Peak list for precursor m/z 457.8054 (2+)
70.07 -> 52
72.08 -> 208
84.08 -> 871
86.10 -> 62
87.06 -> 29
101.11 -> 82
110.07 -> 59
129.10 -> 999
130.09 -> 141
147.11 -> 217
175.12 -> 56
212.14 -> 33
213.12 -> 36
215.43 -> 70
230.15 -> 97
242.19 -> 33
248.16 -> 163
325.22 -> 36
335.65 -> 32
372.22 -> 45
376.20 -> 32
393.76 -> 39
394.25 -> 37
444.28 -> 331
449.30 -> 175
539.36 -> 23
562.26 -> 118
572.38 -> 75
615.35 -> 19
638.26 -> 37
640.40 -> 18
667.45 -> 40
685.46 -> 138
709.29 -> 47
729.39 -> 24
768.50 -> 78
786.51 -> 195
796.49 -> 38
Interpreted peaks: 147.11: y1, 248.16: y2, 444.28: y4, 572.38: y5, 685.46: y6, 786.51: y7, 393.76: y7++, 230.15: b2, 667.45: b6, 768.50: b7, 129.10: y1-H2O, 130.09: y1-NH3, 212.14: b2-H2O, 213.12: b2-NH3, 325.22: b3-H2O, 101.11: a1, 449.30: precursor-NH3++, 242.19: int(LK), 70.07: imm(P), 72.08: imm(V), 84.08: imm(K-NH3), 86.10: imm(L/I)
Proposed sequence: KTLKPVTK (very high)
Calculated mass: 913.5961 Da
Mass error: +0.2 ppm
Explained intensity: 86%
Organism: Plasmodium falciparum
Observed mass: 913.596 Da
Residues the ladder does not order: P5-V6

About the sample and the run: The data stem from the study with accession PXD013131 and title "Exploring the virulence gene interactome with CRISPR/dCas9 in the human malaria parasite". Sample origin: Plasmodium falciparum 3D7. Conditions of this sample: strain: 3D7. The protein sample was treated with trypsin for digestion. Fragmentation was carried out by HCD, with Q Exactive HF-X as the instrument.